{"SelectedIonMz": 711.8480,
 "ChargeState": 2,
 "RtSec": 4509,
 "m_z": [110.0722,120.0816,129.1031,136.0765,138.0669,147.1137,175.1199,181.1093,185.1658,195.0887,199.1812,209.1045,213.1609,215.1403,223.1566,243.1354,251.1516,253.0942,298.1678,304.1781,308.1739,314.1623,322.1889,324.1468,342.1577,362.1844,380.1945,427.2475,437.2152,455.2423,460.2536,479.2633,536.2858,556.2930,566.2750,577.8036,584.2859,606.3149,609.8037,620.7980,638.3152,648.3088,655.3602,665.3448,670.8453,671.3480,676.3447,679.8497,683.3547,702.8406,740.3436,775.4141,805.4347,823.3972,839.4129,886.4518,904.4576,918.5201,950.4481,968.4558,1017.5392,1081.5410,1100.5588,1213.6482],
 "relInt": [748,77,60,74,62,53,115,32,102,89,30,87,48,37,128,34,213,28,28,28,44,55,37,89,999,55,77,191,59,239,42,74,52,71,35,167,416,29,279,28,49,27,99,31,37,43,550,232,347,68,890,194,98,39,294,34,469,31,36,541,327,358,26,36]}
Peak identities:
y1+: 175.1199
y2+: 322.1889
y6+: 740.3436
y7+: 839.4129
y8+: 968.4558
y9+: 1081.5410
y10++: 609.8037
y11++: 638.3152
b3+: 342.1577
b4+: 455.2423
b5+: 584.2859
b6+: 683.3547
y2-H2O+: 304.1781
y6-CH4SO+: 676.3447
y7-CH4SO+: 775.4141
y8-CH4SO+: 904.4576
y8-H2O+: 950.4481
y9-CH4SO+: 1017.5392
y10-CH4SO++: 577.8036
y11-CH4SO++: 606.3149
b3-H2O+: 324.1468
b5-H2O+: 566.2750
b6-H2O+: 665.3448
a3+: 314.1623
a4+: 427.2475
a5+: 556.2930
a6+: 655.3602
precursor-CH4SO++: 679.8497
precursor-H2O++: 702.8406
int. GH: 195.0887
int. LE-CO: 215.1403
int. HL-CO: 223.1566
int. LE: 243.1354
int. HL: 251.1516
int. GHL: 308.1739
int. HLE-H2O: 362.1844
int. HLE: 380.1945
int. GHLE: 437.2152
int. HLEV: 479.2633
H immonium: 110.0722
F immonium: 120.0816
Peptide: FGHLEVPSSM(ox)FR (very strong, 99%)
Calculated mass: 1421.6762 Da
Share of listed intensity explained: 89%
Cleavages seen: 8 of 11
Protein: Lactoperoxidase (LPO, P22079)
Organism: Homo sapiens
Stretches of unproven order: P7-M10

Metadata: Species of origin: Homo sapiens. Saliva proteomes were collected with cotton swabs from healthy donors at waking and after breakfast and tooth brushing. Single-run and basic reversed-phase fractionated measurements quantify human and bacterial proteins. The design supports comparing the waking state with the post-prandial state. Sample details: material: saliva; clinical group: healthy; fraction: 4. The peptides result from digestion with trypsin. The data were collected using HCD fragmentation.